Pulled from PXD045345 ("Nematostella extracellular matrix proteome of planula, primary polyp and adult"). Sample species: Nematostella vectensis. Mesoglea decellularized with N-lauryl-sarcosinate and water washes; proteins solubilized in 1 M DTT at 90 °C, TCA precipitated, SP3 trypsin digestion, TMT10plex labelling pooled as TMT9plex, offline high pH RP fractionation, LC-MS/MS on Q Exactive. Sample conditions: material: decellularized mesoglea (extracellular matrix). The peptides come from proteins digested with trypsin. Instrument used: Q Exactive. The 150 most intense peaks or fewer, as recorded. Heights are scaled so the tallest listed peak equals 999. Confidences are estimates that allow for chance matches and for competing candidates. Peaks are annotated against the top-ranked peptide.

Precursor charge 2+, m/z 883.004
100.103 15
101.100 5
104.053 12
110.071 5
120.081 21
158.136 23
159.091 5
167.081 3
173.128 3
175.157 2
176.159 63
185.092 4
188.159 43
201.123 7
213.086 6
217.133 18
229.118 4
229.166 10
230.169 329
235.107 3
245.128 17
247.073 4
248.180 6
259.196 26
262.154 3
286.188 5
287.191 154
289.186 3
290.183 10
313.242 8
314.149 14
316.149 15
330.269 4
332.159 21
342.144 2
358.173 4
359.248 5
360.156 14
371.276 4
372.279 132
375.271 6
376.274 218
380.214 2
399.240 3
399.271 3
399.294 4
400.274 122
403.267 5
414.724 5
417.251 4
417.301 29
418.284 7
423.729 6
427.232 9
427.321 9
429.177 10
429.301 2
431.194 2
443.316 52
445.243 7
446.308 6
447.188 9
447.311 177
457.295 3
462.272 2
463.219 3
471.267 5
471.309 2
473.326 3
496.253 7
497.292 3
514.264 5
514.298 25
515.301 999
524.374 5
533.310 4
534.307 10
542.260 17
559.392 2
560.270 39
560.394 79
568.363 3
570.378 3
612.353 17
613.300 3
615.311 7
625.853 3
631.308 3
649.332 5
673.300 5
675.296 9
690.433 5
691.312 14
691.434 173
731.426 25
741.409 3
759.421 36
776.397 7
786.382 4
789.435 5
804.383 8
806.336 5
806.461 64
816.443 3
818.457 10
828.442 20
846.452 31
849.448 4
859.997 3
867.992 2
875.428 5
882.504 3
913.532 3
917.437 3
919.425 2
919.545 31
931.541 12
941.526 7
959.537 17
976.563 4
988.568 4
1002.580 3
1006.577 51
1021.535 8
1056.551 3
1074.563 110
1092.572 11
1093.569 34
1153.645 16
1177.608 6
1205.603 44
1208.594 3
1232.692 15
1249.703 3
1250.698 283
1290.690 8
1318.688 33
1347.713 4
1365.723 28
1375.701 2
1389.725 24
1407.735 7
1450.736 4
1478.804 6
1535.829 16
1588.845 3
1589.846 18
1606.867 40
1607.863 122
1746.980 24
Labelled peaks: y1 376.274, y2 447.311, y3 560.394, y4 691.434, y5 806.461, y6 919.545, y7 1006.577, y8 1153.645, y9 1250.698, y9++ 625.853, y10 1365.723, y11 1478.804, b1 287.191, b2 400.274, b3 515.301, b4 612.353, b5 759.421, b6 846.452, b7 959.537, b8 1074.563, b9 1205.603, b10 1318.688, b11 1389.725, y1-NH3 359.248, y2-H2O 429.301, y5-NH3 789.435, y7-H2O 988.568, y9-H2O 1232.692, y10-H2O 1347.713, b3-H2O 497.292, b5-H2O 741.409, b6-H2O 828.442, b7-H2O 941.526, b8-H2O 1056.551, a1 259.196, a2 372.279, a5 731.426, a6 818.457, a7 931.541, a9 1177.608, a10 1290.690, int(SL-CO) 173.128, int(DP-CO) 185.092, int(SL) 201.123, int(DP) 213.086, int(PF-CO) 217.133, int(ID) 229.118, int(FS) 235.107, int(PF) 245.128, int(DM) 247.073, int(PFS-H2O) 314.149, int(SLD) 316.149, int(PFS) 332.159, int(DPF) 360.156, int(DMLA) 431.194, int(PFSL) 445.243, int(DPFS) 447.188, int(FSLD) 463.219, int(PFSLD) 560.270, int(PFSLDM) 691.312, imm(M) 104.053, imm(F) 120.081, whole tag 230.169
Best match: (tmt)-GIDPFSLDMLAK(tmt), probability 0.99
PTMs: a TMT 6/10/11-plex tag on the N-terminus and a TMT 6/10/11-plex tag on K12
Formula: C75[13C]8H135N15[15N]2O22S
Bonds covered: 11 of 11
Protein: Uncharacterized protein (NEMVEDRAFT_v1g160314, A7RLY5)
Protein positions: 296-307
Species: Nematostella vectensis